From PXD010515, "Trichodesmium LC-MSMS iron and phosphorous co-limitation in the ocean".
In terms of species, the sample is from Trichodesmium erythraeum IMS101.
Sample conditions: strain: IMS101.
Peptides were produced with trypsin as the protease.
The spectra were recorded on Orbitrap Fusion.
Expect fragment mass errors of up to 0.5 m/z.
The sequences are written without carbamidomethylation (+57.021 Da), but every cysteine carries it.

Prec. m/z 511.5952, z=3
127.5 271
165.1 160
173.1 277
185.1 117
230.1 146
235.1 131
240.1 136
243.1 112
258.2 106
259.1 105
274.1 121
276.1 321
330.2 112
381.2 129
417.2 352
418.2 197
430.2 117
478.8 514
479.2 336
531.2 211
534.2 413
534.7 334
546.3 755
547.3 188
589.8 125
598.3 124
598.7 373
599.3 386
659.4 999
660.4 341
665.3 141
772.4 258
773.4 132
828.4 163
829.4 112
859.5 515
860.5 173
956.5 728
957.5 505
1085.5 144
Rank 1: GDFQEPSILENRK (0.99)
Cleavages seen: 8 of 12
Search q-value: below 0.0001
Protein: Uncharacterized protein (Tery_1943, Q113X7)
Position in protein: 393-405
Taxon: Trichodesmium erythraeum
Explained peaks:
127.5 271 ?
165.1 160 ?
173.1 277 b2
185.1 117 ?
230.1 146 ?
235.1 131 ?
240.1 136 ?
243.1 112 ?
258.2 106 y6^3
259.1 105 ?
274.1 121 y4^2
276.1 321 ?
330.2 112 y5^2
381.2 129 b7^2
417.2 352 y3
418.2 197 ?
430.2 117 y7^2 or b4-H2O
478.8 514 y8^2
479.2 336 ?
531.2 211 ?
534.2 413 ?
534.7 334 ?
546.3 755 y4
547.3 188 y4 isotope
589.8 125 ?
598.3 124 y10-H2O^2
598.7 373 ?
599.3 386 ?
659.4 999 y5
660.4 341 y5 isotope
665.3 141 ?
772.4 258 y6
773.4 132 y6 isotope
828.4 163 ?
829.4 112 ?
859.5 515 y7
860.5 173 y7 isotope
956.5 728 y8
957.5 505 y8 isotope
1085.5 144 y9